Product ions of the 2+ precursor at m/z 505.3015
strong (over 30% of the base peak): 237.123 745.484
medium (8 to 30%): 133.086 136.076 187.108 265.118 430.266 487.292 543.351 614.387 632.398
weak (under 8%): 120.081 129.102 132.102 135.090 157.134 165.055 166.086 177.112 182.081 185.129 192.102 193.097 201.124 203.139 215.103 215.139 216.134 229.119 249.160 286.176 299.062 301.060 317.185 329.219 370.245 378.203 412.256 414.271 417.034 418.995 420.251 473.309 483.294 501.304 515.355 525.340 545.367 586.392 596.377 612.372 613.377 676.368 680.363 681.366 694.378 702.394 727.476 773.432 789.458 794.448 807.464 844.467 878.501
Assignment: TYISKTIAL - confident
Modifications: none | Molecular formula: C47H80N10O14 | Calculated monoisotopic mass: 1008.5855 Da | Explained intensity: 60% | Bonds covered: 6 of 8 | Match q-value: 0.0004 | Protein match: Exocyst complex component 3-like protein 2 (EXOC3L2, Q2M3D2) | Measured neutral mass: 1008.588 Da
Annotated peaks:
132.102	y1
203.139	y2
545.367	y5
632.398	y6
745.484	y7
265.118	b2
378.203	b3
694.378	b6
807.464	b7
878.501	b8
185.129	y2-18
614.387	y6-18
727.476	y7-18
676.368	b6-18
789.458	b7-18
237.123	a2
201.124	int. IS
215.139	int. TI
216.134	int. SK
286.176	int. TIA
317.185	int. SKT
329.219	int. ISK
414.271	int. KTIA
430.266	int. ISKT
136.076	immonium Y

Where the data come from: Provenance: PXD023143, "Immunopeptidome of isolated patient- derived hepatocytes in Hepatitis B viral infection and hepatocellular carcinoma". In terms of species, the sample is from Homo sapiens. The sample: extract: HLA-I bound peptides (immunoprecipitation). Take into account that no protease digestion was applied to these peptides. The peptide ions were fragmented by HCD; the mass spectrometer was Orbitrap Fusion Lumos.